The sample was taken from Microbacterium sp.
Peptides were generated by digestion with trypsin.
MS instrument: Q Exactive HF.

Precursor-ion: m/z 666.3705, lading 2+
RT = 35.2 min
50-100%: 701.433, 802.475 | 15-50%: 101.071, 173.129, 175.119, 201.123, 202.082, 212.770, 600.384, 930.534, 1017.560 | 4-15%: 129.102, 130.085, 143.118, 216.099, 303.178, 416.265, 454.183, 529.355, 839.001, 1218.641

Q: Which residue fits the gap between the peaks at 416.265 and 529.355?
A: They sit 113.090 apart, and that matches leucine or isoleucine (L/I) (residue mass 113.084).

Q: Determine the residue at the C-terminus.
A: Arginine, symbol R.

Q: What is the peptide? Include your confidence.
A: {"LSNSQTTALLQR": "99%"}

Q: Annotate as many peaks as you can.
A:
- imm Q, 101.071
- a2, 173.129
- y1, 175.119
- b2, 201.123
- internal SN, 202.082
- internal SQ, 216.099
- y2, 303.178
- y3, 416.265
- y4, 529.355
- y5, 600.384
- y6, 701.433
- y7, 802.475
- y8, 930.534
- y9, 1017.560
- y11, 1218.641

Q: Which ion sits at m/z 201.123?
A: At m/z 201.123 the ion is b2, which denotes the first 2 residues (LS), charge 1+.

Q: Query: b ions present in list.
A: b2.

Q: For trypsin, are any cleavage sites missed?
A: None were missed.